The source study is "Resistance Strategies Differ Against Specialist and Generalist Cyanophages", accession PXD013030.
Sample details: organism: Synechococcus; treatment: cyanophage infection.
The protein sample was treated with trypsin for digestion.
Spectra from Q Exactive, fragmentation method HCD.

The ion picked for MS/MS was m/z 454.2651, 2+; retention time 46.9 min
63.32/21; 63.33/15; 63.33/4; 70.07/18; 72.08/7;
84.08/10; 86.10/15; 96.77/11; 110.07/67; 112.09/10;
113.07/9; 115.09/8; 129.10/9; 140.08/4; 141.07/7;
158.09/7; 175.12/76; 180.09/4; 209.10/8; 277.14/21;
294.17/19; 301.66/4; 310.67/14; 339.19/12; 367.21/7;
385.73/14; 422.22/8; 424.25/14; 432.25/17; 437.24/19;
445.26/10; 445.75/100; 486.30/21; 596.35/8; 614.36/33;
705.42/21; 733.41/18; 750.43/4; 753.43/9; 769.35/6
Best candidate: HRQPTIR - secure
Mods: none
Chemical formula: C38H66N16O10
Cleavages seen: 5 of 6
Order not shown by the fragments: P4-T5
Interpreted peaks: y1+ +R 175.12 | y4+ +PTI 486.30 | y5+ +Q 614.36 | y6++ +R 385.73 | b2+ +HR 294.17 | b3+ +Q 422.22 | b5++ +PT 310.67 | b6+ +I 733.41 | b6++ 367.21 | y1-NH3+ 158.09 | y5-H2O+ 596.35 | y6-NH3+ 753.43 | b2-NH3+ 277.14 | b5-H2O++ 301.66 | a6+ 705.42 | prec-H2O++ 445.26 | prec-NH3++ 445.75 | Imm-P 70.07 | Imm-L/I 86.10 | Imm-H 110.07 | Imm-R-NH3 112.09